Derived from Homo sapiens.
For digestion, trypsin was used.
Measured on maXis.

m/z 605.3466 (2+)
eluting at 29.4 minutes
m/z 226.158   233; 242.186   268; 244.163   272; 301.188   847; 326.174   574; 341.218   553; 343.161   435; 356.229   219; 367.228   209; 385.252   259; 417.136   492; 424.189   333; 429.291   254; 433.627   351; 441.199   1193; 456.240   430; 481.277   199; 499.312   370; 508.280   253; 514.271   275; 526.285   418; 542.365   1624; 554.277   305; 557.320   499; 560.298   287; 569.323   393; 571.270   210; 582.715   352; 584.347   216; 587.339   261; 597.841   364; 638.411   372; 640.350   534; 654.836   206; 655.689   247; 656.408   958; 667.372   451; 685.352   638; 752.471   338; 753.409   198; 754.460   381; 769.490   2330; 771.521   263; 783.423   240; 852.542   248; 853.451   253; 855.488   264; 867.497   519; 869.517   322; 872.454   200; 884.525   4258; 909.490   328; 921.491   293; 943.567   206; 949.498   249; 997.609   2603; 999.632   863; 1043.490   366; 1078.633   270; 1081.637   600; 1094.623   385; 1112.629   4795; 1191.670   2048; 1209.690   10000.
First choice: PDIDLNLKGPK (50%); or PDLDLNLKGPK (50%)
Leucine and isoleucine cannot be told apart here.
Precursor neutral mass: 1208.679 Da
Labelled peaks (top candidate): internal LK = 242.186 | y2 = 244.163 | y3 = 301.188 | b3 = 326.174 | internal LNL = 341.218 | internal DLN = 343.161 | internal NLK = 356.229 | y7^2+ = 385.252 | b4 = 441.199 | y9^2+ = 499.312 | a5 = 526.285 | y5 = 542.365 | b5 = 554.277 | y6 = 656.408 | y7-17 = 752.471 | y7 = 769.490 | y8-17 = 867.497 | y8 = 884.525 | b8 = 909.490 | b9-17 = 949.498 | y9 = 997.609 | y10-18 = 1094.623 | y10 = 1112.629 | precursor = 1209.690